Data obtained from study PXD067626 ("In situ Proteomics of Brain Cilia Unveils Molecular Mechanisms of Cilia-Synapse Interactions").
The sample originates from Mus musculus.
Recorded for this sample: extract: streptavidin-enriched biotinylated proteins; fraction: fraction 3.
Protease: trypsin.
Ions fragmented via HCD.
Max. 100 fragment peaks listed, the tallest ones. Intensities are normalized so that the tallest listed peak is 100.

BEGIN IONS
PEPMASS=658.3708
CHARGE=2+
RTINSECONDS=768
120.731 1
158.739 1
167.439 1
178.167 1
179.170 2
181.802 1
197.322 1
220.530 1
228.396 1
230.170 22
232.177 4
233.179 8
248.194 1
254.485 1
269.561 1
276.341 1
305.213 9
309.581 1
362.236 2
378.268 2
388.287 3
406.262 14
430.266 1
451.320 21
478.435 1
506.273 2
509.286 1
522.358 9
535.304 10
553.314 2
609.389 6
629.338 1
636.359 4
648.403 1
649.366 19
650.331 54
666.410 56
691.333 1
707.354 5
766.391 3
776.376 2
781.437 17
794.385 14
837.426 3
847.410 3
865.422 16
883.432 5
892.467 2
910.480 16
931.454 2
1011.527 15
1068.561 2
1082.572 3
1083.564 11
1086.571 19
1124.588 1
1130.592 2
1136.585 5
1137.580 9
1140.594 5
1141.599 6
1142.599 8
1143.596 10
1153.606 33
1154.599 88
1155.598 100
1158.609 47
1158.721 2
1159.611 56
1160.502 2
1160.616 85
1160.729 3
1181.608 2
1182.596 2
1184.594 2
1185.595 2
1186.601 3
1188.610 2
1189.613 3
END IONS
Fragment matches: cleaved tag = 305.213; a1 = 378.268; b1 = 406.262; y1 = 451.320; y2 = 522.358; b2 = 535.304; y3 = 609.389; y4-H2O = 648.403; precursor-H2O++ = 649.366; b3 = 650.331; y4 = 666.410; b4 = 707.354; a5 = 766.391; b5-H2O = 776.376; y5 = 781.437; b5 = 794.385; a6 = 837.426; b6-H2O = 847.410; b6 = 865.422; y6-H2O = 892.467; y6 = 910.480
Suggested sequence: (+304.21)-TEDGSAK(+304.21)
Confidence: 99%
Formula: C43[13C]14H96N10[15N]4O20 | Backbone bonds with an ion: 6 of 6 | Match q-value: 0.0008